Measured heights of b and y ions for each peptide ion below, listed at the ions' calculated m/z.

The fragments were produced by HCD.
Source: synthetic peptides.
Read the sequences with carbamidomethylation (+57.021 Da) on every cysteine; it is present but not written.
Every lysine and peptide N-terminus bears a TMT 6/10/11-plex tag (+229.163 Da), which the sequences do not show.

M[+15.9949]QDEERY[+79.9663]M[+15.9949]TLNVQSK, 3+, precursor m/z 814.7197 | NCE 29
296.187 = 4% y3++
376.276 = 43% y1
377.206 = 13% b1
402.742 = 4% y5++
459.285 = 3% y6++
463.308 = 76% y2
505.264 = 7% b2
517.742 = 12% b6++
591.366 = 100% y3
620.291 = 54% b3
639.257 = 8% b7++
690.435 = 44% y4
712.775 = 6% b8++
749.334 = 27% b4
782.891 = 43% y10++
804.478 = 63% y5
819.841 = 24% b10++
847.413 = 27% y11++
876.862 = 29% b11++
878.376 = 11% b5
911.934 = 39% y12++
917.562 = 21% y6
926.396 = 20% b12++
969.448 = 8% y13++
990.426 = 8% b13++
1018.609 = 9% y7
1408.674 = 4% y9

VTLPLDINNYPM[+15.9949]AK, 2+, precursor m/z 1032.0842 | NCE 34
329.239 = 44% b1
376.276 = 25% y1
430.286 = 69% b2
447.313 = 14% y2
543.370 = 100% b3
594.348 = 1% y3
640.423 = 6% b4
691.401 = 46% y4
753.507 = 10% b5
760.903 = 4% y11++
854.464 = 6% y5
868.534 = 42% b6
968.507 = 4% y6
981.618 = 9% b7
1082.550 = 5% y7
1095.661 = 5% b8
1195.634 = 5% y8
1209.704 = 7% b9
1310.661 = 2% y9
1372.767 = 8% b10
1520.798 = 6% y11

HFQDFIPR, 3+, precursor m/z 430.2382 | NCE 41
175.119 = 37% y1
184.118 = 14% b1++
257.652 = 2% b2++
266.666 = 3% y4++
272.172 = 49% y2
321.682 = 5% b3++
367.229 = 100% b1
379.195 = 7% b4++
385.256 = 10% y3
514.298 = 14% b2
532.324 = 29% y4
642.356 = 2% b3
647.351 = 13% y5
757.383 = 8% b4
775.410 = 3% y6

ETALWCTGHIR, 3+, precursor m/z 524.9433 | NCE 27
175.119 = 7% y1
213.135 = 4% y3++
241.645 = 3% y4++
288.203 = 5% y2
292.169 = 9% y5++
372.185 = 20% y6++
425.262 = 7% y3
460.260 = 4% b2
465.224 = 22% y7++
482.283 = 27% y4
521.766 = 3% y8++
531.298 = 43% b3
583.331 = 51% y5
643.313 = 3% b9++
644.382 = 100% b4
699.856 = 3% b10++
743.362 = 55% y6
830.461 = 20% b5
929.441 = 14% y7
990.492 = 3% b6

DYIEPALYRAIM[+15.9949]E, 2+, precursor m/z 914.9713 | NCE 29
295.096 = 15% y2
345.197 = 77% b1
508.260 = 54% b2
621.345 = 46% b3
675.866 = 31% b9++
711.385 = 8% b10++
750.387 = 100% b4
767.927 = 23% b11++
841.445 = 15% b12++
918.477 = 15% b6
1031.561 = 15% b7
1079.555 = 31% y9
1208.598 = 15% y10
1421.763 = 8% b10
1484.745 = 8% y12